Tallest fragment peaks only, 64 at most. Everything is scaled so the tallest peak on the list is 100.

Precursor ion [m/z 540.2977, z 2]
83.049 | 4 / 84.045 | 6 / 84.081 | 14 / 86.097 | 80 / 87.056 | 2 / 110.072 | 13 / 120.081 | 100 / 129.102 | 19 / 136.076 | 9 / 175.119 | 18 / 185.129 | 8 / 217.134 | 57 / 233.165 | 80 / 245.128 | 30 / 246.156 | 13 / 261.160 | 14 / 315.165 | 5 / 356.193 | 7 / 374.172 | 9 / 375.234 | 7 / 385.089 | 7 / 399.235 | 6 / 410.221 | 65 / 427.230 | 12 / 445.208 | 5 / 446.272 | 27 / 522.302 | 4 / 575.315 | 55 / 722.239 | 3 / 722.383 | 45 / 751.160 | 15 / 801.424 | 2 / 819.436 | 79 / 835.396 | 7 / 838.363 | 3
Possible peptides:
  FLPFEALSR (0.99)
Modifications: none
Formula: C52H78N12O13
Precursor error: -0.3 ppm
Matched intensity: 83%
From protein: Zinc finger homeobox protein 2 (Zfhx2, Q2MHN3)
Position in protein: 1500-1508
Taxon: Mus musculus
Peak assignments: 84.045 -> E-H2O immonium, 86.097 -> L/I immonium, 120.081 -> F immonium, 175.119 -> y1, 185.129 -> int. AL, 217.134 -> int. PF-CO, 233.165 -> a2, 245.128 -> int. PF, 261.160 -> b2, 374.172 -> int. PFE, 375.234 -> y3, 410.221 -> y7++, 445.208 -> int. PFEA, 446.272 -> y4, 575.315 -> y5, 722.383 -> y6, 801.424 -> y7-H2O, 819.436 -> y7

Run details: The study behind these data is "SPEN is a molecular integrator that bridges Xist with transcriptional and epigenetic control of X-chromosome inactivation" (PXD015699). Taxon: Mus musculus. Conditions of this sample: material: nuclear extract; extract: GFP-trap immunoprecipitate. Digestion was done with trypsin. Instrument: Q Exactive HF-X; fragmentation: HCD.